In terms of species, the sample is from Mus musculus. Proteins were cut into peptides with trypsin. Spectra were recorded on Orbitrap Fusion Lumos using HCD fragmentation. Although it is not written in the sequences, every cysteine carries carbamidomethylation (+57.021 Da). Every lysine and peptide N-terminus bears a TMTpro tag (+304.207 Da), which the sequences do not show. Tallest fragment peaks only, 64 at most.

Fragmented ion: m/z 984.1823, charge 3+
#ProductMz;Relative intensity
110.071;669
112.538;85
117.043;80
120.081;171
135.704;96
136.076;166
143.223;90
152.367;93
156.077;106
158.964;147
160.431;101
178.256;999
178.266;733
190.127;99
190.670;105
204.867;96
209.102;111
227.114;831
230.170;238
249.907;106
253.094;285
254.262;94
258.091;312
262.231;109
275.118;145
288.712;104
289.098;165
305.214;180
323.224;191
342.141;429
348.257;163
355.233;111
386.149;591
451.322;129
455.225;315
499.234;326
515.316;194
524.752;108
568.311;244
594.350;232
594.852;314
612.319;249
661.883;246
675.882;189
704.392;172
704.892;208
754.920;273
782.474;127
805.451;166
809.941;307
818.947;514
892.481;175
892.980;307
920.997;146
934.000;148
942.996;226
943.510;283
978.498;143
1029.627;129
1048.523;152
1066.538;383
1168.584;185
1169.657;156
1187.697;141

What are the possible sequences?
* KYESAYGTQFTPCQLLLDHA - 99%

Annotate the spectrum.
110.07 -> Imm-H, 120.08 -> Imm-F, 136.08 -> Imm-Y, 209.10 -> y2-H2O+, 227.11 -> y2+, 253.09 -> internal DH, 258.09 -> internal PC, 289.10 -> internal CQ, 305.21 -> whole tag, 342.14 -> y3+, 355.23 -> internal QLL, 386.15 -> internal PCQ, 455.23 -> y4+, 499.23 -> internal PCQL, 515.32 -> b3++, 568.31 -> y5+, 594.35 -> b5++, 594.85 -> b5++ isotope, 612.32 -> internal PCQLL, 675.88 -> b6++, 704.39 -> b7++, 704.89 -> b7++ isotope, 754.92 -> b8++, 809.94 -> b9-H2O++, 818.95 -> b9++, 892.48 -> b10++, 892.98 -> b10++ isotope, 934.00 -> b11-H2O++, 943.00 -> b11++, 978.50 -> precursor-NH3+++, 1029.63 -> b3+, 1048.52 -> y9-H2O+, 1066.54 -> y9+, 1187.70 -> b5+